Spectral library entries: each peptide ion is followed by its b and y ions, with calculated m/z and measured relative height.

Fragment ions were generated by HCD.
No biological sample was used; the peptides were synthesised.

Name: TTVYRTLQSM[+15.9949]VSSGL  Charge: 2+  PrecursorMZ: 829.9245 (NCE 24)
132.1019 | 11 = y1
189.1234 | 32 = y2
203.1026 | 14 = b2
276.1554 | 38 = y3
302.1711 | 8 = b3
363.1874 | 57 = y4
462.2558 | 24 = y5
465.2344 | 3 = b4
525.7825 | 11 = b9++
599.3002 | 51 = b10++
609.2913 | 11 = y6
621.3355 | 24 = b5
648.8345 | 41 = b11++
679.3427 | 8 = y12++
692.3505 | 41 = b12++
696.3232 | 41 = y7
722.3832 | 11 = b6
728.8768 | 5 = y13++
735.8665 | 16 = b13++
764.3772 | 22 = b14++
824.3818 | 14 = y8
835.4672 | 49 = b7
963.5258 | 100 = b8
1038.5135 | 5 = y10
1050.5579 | 22 = b9
1194.6147 | 8 = y11
1197.5933 | 41 = b10
1296.6616 | 86 = b11
1357.6780 | 14 = y12
1383.6937 | 32 = b12
1456.7465 | 5 = y13
1470.7257 | 3 = b13
1527.7472 | 3 = b14

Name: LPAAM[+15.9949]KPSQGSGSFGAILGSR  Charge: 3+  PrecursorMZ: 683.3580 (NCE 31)
175.1190 | 13 = y1
211.1441 | 33 = b2
262.1510 | 4 = y2
282.1812 | 14 = b3
319.1725 | 31 = y3
353.2183 | 6 = b4
410.7374 | 4 = y8++
432.2565 | 46 = y4
500.2537 | 7 = b5
542.7764 | 2 = b11++
545.3406 | 31 = y5
614.8032 | 5 = b13++
616.3777 | 22 = y6
628.3487 | 4 = b6
662.3362 | 5 = y14++
673.3992 | 100 = y7
710.8626 | 31 = y15++
752.3666 | 7 = b16++
774.9101 | 20 = y16++
820.4676 | 46 = y8
848.4278 | 14 = y17++
883.9464 | 39 = y18++
907.4996 | 23 = y9
919.4649 | 67 = y19++
940.4921 | 5 = b9
964.5211 | 37 = y10
967.9913 | 25 = y20++
997.5135 | 2 = b10
1051.5531 | 17 = y11
1108.5746 | 36 = y12
1228.5990 | 2 = b13
1236.6332 | 5 = y13
1323.6652 | 6 = y14
1420.7179 | 53 = y15

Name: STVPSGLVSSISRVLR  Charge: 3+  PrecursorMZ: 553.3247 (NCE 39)
175.1190 | 17 = y1
189.0870 | 9 = b2
288.2030 | 2 = y2
387.2714 | 2 = y3
415.7640 | 1 = y7++
459.2800 | 5 = y8++
508.8142 | 8 = y9++
565.3562 | 4 = y10++
593.8669 | 21 = y11++
636.3513 | 1 = b13++
637.3830 | 51 = y12++
685.9094 | 100 = y13++
735.4435 | 7 = y14++
830.5207 | 1 = y7
917.5527 | 3 = y8
1016.6211 | 2 = y9

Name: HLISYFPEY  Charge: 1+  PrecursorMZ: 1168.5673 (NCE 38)
251.1503 | 100 = b2
364.2343 | 20 = b3
408.1765 | 12 = y3
451.2664 | 10 = b4
555.2449 | 2 = y4
614.3297 | 3 = b5
761.3981 | 1 = b6

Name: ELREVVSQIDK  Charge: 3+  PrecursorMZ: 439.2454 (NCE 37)
147.1128 | 48 = y1
243.1339 | 4 = b2
262.1397 | 100 = y2
375.2238 | 59 = y3
399.2350 | 26 = b3
503.2824 | 10 = y4
528.2776 | 65 = b4
590.3144 | 80 = y5
627.3461 | 59 = b5
689.3828 | 10 = y6
726.4145 | 8 = b6
813.4465 | 2 = b7

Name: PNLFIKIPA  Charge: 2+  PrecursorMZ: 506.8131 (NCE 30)
187.1077 | 100 = y2
212.1030 | 34 = b2
300.1918 | 6 = y3
325.1870 | 18 = b3
413.7629 | 3 = b7++
428.2867 | 4 = y4
462.2893 | 2 = b8++
472.2554 | 14 = b4
541.3708 | 5 = y5
585.3395 | 12 = b5
688.4392 | 3 = y6
713.4344 | 9 = b6
801.5233 | 2 = y7
826.5186 | 16 = b7
915.5662 | 2 = y8

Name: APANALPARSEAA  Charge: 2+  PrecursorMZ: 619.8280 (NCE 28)
161.0921 | 3 = y2
169.0972 | 15 = b2
240.1343 | 9 = b3
354.1772 | 18 = b4
425.2143 | 16 = b5
533.2678 | 2 = y5
538.2984 | 18 = b6
539.7856 | 12 = b11++
575.3042 | 12 = b12++
584.3094 | 30 = y12++
604.3049 | 2 = y6
701.3577 | 100 = y7
814.4418 | 27 = y8
885.4789 | 14 = y9
999.5218 | 16 = y10
1070.5588 | 16 = y11
1078.5640 | 2 = b11

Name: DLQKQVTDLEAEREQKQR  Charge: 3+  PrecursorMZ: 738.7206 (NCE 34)
175.1190 | 26 = y1
229.1183 | 29 = b2
303.1775 | 4 = y2
357.1768 | 13 = b3
422.7410 | 10 = y6++
431.2725 | 3 = y3
485.2718 | 3 = b4
522.7809 | 22 = y8++
559.3311 | 9 = y4
587.3022 | 6 = y9++
613.3304 | 9 = b5
643.8442 | 74 = y10++
688.3737 | 6 = y5
701.3577 | 16 = y11++
712.3988 | 3 = b6
751.8815 | 55 = y12++
801.4157 | 81 = y13++
844.4748 | 3 = y6
865.4450 | 100 = y14++
928.4734 | 1 = b8
929.4925 | 69 = y15++
956.4922 | 3 = b16++
993.5218 | 14 = y16++
1044.5544 | 1 = y8

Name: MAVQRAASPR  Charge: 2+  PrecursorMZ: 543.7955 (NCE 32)
175.1190 | 100 = y1
203.0849 | 100 = b2
501.2780 | 67 = y5
815.4193 | 67 = b8

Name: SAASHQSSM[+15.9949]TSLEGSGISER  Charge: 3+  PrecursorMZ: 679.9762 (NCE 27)
159.0764 | 6 = b2
175.1190 | 4 = y1
230.1135 | 1 = b3
304.1616 | 2 = y2
324.6692 | 2 = y6++
391.1936 | 21 = y3
417.7012 | 3 = y8++
452.1849 | 7 = b9++
454.2045 | 2 = b5
474.2433 | 5 = y9++
502.7087 | 9 = b10++
504.2776 | 7 = y4
517.7593 | 2 = y10++
546.2247 | 12 = b11++
561.2991 | 26 = y5
568.2831 | 2 = y11++
582.2631 | 4 = b6
602.7668 | 4 = b12++
648.3311 | 24 = y6
667.2881 | 9 = b13++
669.2951 | 6 = b7
695.7988 | 4 = b14++
705.3526 | 100 = y7
739.3148 | 3 = b15++
756.3271 | 6 = b8
834.3952 | 81 = y8
903.3625 | 9 = b9
904.9076 | 3 = y17++
940.4261 | 6 = y18++
947.4792 | 33 = y9
1004.4102 | 8 = b10
1034.5112 | 9 = y10
1091.4423 | 10 = b11
1135.5590 | 6 = y11
1204.5262 | 6 = b12

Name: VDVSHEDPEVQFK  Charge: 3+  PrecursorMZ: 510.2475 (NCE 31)
147.1128 | 16 = y1
215.1026 | 28 = b2
261.1577 | 1 = y4++
294.1812 | 21 = y2
314.1711 | 2 = b3
374.2054 | 12 = y6++
391.6694 | 3 = b7++
422.2398 | 10 = y3
440.1958 | 1 = b8++
504.7171 | 2 = b9++
521.3082 | 16 = y4
564.7697 | 37 = y9++
608.2856 | 40 = y10++
650.3508 | 6 = y5
657.8199 | 40 = y11++
667.3046 | 1 = b6
715.3333 | 100 = y12++
747.4036 | 40 = y6
782.3315 | 8 = b7
862.4305 | 11 = y7
991.4731 | 15 = y8
1008.4269 | 8 = b9
1128.5320 | 2 = y9
1215.5641 | 2 = y10

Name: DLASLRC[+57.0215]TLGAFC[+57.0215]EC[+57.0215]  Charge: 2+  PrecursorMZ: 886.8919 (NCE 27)
179.0485 | 58 = y1
229.1183 | 23 = b2
300.1554 | 9 = b3
308.0911 | 39 = y2
387.1874 | 4 = b4
468.1217 | 98 = y3
544.2819 | 10 = b10++
579.8004 | 22 = b11++
615.1901 | 55 = y4
653.3347 | 8 = b12++
656.3726 | 15 = b6
686.2272 | 6 = y5
733.3500 | 5 = b13++
737.3178 | 4 = y12++
743.2487 | 28 = y6
772.8364 | 2 = y13++
816.4033 | 6 = b7
856.3328 | 15 = y7
917.4509 | 23 = b8
1030.5350 | 72 = b9
1087.5564 | 26 = b10
1117.4111 | 3 = y9
1158.5936 | 100 = b11
1273.5122 | 12 = y10
1305.6620 | 92 = b12
1386.5963 | 7 = y11
1465.6926 | 33 = b13
1473.6283 | 11 = y12
1544.6654 | 4 = y13
1594.7352 | 19 = b14